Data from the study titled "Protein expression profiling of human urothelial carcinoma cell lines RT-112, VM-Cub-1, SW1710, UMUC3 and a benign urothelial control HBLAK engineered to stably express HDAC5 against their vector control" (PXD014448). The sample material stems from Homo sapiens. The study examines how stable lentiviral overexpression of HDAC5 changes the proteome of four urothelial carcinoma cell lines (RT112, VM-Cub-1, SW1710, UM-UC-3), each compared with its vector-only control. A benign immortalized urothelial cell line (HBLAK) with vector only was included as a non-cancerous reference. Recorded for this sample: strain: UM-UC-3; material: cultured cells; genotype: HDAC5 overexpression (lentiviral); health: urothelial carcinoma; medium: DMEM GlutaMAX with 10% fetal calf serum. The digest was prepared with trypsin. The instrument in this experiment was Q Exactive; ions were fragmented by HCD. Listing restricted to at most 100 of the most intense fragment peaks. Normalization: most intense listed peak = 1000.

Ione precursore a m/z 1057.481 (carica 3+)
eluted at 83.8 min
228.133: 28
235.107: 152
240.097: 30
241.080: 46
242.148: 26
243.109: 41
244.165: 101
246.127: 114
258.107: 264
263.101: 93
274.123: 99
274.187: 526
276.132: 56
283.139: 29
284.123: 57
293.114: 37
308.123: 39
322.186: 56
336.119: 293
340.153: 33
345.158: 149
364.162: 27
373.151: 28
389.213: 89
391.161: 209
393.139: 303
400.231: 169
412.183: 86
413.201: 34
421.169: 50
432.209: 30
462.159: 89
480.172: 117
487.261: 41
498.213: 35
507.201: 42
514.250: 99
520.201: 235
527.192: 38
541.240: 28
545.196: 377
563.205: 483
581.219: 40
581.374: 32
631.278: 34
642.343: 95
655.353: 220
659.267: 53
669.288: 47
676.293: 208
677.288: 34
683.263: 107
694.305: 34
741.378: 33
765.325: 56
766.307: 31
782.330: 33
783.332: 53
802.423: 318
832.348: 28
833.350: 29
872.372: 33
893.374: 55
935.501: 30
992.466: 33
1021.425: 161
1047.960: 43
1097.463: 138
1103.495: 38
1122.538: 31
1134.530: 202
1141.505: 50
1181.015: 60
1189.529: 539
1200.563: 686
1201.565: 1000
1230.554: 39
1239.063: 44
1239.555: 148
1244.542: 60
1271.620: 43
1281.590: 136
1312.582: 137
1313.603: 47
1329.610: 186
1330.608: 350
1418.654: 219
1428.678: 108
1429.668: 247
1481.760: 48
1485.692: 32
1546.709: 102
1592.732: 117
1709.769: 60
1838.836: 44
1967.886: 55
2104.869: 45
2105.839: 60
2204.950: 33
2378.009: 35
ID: (+57.02)-YDGSTIVPGEQGAEYQHFIQQC(+57.02)TDDVR
Est. probability: 0.75
Lower-ranked matches: another sequence or form [0.25]
Neutral mass: 3169.421 Da
Assigned peaks: GAE-H2O internal at 240.097; GAE internal at 258.107; y2+ at 274.187; PGE internal at 284.123; a2+ at 308.123; b2+ at 336.119; y3+ at 389.213; b3+ at 393.139; PGEQ internal at 412.183; EYQ internal at 421.169; b4-H2O+ at 462.159; b4+ at 480.172; b5-H2O+ at 563.205; b5+ at 581.219; b6-H2O+ at 676.293; b6+ at 694.305; y6+ at 765.325; y7+ at 893.374; y8+ at 1021.425; y17++ at 1047.960; y18-H2O++ at 1103.495; y9+ at 1134.530; y20-NH3++ at 1181.015; y20++ at 1189.529; y21-NH3++ at 1230.554; y21++ at 1239.063; b12-NH3+ at 1244.542; y10+ at 1281.590; y11+ at 1418.654; y12+ at 1546.709; y13+ at 1709.769; y14+ at 1838.836; y20+ at 2378.009